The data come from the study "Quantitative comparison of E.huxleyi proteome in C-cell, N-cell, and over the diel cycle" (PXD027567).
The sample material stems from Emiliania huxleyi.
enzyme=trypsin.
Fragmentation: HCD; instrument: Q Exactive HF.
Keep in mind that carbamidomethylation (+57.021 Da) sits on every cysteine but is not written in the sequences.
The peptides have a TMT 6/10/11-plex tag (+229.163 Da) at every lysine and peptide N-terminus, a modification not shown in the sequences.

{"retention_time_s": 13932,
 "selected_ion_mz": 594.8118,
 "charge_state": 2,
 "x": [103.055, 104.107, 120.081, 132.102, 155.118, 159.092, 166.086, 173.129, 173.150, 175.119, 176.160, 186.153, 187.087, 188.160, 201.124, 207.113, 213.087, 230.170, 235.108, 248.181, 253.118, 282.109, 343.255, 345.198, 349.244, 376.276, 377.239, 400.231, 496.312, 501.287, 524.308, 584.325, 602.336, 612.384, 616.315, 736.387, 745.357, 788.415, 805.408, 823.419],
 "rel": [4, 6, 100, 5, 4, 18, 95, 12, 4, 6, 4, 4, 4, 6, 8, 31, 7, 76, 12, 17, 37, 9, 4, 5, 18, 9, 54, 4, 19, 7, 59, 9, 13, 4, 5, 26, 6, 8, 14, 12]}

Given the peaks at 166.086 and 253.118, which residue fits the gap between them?
The separation is 87.032, consistent with serine (S) at residue mass 87.032.

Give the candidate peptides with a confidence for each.
* FFPDSLSF - 99%

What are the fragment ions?
120.081 [F immonium], 166.086 [y1], 173.129 [internal SL-CO], 201.124 [internal SL], 213.087 [internal PD], 230.170 [intact tag], 235.108 [y2-H2O], 253.118 [y2], 349.244 [a1], 377.239 [b1], 496.312 [a2], 524.308 [b2], 736.387 [b4], 805.408 [b5-H2O], 823.419 [b5]

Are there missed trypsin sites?
No missed cleavages.

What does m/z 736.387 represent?
The signal at m/z 736.387 is annotated b4: the first 4 residues (FFPD), charge 1+.

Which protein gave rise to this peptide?
Photosystem I reaction center subunit IX (psaJ, Q4G3B8), residues 33 to 40.

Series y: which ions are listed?
y1 and y2.